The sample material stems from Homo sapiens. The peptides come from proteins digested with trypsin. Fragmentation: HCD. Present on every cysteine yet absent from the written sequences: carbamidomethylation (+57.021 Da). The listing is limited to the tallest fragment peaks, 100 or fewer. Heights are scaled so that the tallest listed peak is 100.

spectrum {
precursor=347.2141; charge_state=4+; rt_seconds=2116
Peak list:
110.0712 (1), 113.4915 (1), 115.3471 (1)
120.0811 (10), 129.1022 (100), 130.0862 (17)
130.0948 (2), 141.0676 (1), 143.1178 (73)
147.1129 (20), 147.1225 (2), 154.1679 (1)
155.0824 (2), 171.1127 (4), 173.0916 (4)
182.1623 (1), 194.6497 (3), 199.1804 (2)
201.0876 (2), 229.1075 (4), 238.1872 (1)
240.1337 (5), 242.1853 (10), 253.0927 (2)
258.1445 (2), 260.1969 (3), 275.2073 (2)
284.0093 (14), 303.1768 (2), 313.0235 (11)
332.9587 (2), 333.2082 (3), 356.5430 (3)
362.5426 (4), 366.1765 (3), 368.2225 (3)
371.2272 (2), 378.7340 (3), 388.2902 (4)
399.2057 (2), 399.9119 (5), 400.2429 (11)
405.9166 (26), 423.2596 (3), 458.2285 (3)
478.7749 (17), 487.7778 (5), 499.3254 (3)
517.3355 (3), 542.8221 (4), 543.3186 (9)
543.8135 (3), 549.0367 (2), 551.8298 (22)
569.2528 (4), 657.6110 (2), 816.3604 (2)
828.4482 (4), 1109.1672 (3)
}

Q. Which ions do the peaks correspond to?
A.
m/z 147.1129: y1
m/z 275.2073: y2
m/z 388.2902: y3
m/z 194.6497: y3 2+
m/z 517.3355: y4
m/z 423.2596: y7 2+
m/z 487.7778: y8 2+
m/z 551.8298: y9 2+
m/z 368.2225: y9 3+
m/z 405.9166: y10 3+
m/z 332.9587: y11 4+
m/z 171.1127: b2
m/z 129.1022: y1-H2O
m/z 130.0862: y1-NH3
m/z 499.3254: y4-H2O
m/z 378.7340: y6-H2O 2+
m/z 478.7749: y8-H2O 2+
m/z 542.8221: y9-H2O 2+
m/z 543.3186: y9-NH3 2+
m/z 143.1178: a2
m/z 173.0916: int. EA-CO
m/z 201.0876: int. EA
m/z 240.1337: int. KE-H2O
m/z 242.1853: int. LK
m/z 258.1445: int. KE
m/z 371.2272: int. LKE
m/z 458.2285: int. KEAE
m/z 333.2082: y11 4+ isotope

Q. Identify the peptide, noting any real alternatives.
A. GLLKEAEKELKK - confident